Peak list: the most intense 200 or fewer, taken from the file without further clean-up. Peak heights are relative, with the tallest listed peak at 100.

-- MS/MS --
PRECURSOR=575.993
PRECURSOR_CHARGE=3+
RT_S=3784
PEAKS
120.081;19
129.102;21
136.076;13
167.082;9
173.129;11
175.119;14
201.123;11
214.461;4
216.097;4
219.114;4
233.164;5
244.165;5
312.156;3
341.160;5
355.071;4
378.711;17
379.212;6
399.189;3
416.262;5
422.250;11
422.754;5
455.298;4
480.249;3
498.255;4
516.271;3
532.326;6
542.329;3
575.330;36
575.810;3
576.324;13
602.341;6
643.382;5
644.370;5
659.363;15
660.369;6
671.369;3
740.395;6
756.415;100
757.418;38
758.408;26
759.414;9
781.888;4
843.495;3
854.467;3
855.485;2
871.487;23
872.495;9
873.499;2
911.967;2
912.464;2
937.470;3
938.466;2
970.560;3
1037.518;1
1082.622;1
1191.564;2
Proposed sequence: VTESVKNIVPGWLQR
Confidence: confident, 99%
Modified residues: none; Formula: C78H128N22O22; Calculated mass: 1724.9574 Da; Matched intensity: 63%; Bonds covered: 10 of 14; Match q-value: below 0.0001; Species: Mus musculus; Order not shown by the fragments: V1-T2, E3-V5, L13-Q14
Fragment ions: 173.129 a2 | 175.119 y1 | 201.123 b2 | 312.156 b3-H2O | 341.160 internal PGW | 378.711 y6 2+ | 379.212 y6 2+ iso1 | 399.189 b4-H2O | 416.262 y3 | 455.298 internal VKNI | 498.255 b5-H2O | 516.271 b5 | 602.341 y4 | 659.363 y5 | 660.369 y5 iso1 | 740.395 b7-H2O | 756.415 y6 | 757.418 y6 iso1 | 758.408 b7 | 759.414 b7 iso1 | 843.495 a8 | 854.467 b8-NH3 | 855.485 y7 | 871.487 b8 | 872.495 b8 iso1 | 873.499 b8 iso2 | 970.560 b9 | 1082.622 y9

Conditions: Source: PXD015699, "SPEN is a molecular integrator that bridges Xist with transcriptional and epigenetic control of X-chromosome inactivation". The sample was prepared from Mus musculus. Experimental condition: material: nuclear extract; extract: GFP-trap immunoprecipitate. For digestion, trypsin was used. Spectra were recorded on Q Exactive HF-X using HCD fragmentation.